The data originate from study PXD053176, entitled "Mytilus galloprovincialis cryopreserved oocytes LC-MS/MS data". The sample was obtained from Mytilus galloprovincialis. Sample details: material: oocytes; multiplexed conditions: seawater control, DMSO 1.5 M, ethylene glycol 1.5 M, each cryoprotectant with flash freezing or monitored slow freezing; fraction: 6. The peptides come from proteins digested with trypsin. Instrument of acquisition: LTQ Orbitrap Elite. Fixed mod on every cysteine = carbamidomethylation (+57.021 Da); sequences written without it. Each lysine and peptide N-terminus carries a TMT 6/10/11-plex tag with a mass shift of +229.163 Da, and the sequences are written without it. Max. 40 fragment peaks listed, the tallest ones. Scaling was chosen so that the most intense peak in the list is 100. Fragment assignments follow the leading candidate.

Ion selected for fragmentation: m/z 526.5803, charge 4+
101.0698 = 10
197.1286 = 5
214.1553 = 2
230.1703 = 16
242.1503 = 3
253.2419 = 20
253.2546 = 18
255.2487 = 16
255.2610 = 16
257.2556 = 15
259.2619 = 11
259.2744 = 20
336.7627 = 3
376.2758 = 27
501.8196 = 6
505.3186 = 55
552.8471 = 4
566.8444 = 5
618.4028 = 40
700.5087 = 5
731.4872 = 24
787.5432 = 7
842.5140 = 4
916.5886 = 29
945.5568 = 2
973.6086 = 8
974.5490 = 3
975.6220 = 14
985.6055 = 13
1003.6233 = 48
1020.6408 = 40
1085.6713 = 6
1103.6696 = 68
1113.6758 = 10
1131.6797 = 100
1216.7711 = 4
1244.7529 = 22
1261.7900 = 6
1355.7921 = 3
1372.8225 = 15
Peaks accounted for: 376.2758 (y1 +K), 505.3186 (y2 +E), 618.4028 (y3 +L), 731.4872 (y4 +L), 700.5087 (b2 +KI), 787.5432 (b3 +S), 916.5886 (b4 +E), 1003.6233 (b5 +S), 1131.6797 (b6 +Q), 1244.7529 (b7 +I), 1372.8225 (b8 +Q), 842.5140 (y5-NH3), 985.6055 (b5-H2O), 1113.6758 (b6-H2O), 1355.7921 (b8-NH3), 975.6220 (a5), 1216.7711 (a7), 214.1553 (QI-CO internal), 242.1503 (QI internal), 101.0698 (immonium Q), 230.1703 (cleaved tag)
Proposed sequence: KISESQIQLLEK, probability 99%
Monoisotopic mass: 2102.2919 Da
Precursor error: +0.1 ppm
Explained intensity: 62%
Backbone bonds with an ion: 10 of 11
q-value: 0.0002
Protein: Vitellogenin (MGAL_10B083961, A0A8B6F3S5)
Position in protein: 1704-1715
Organism: Mytilus galloprovincialis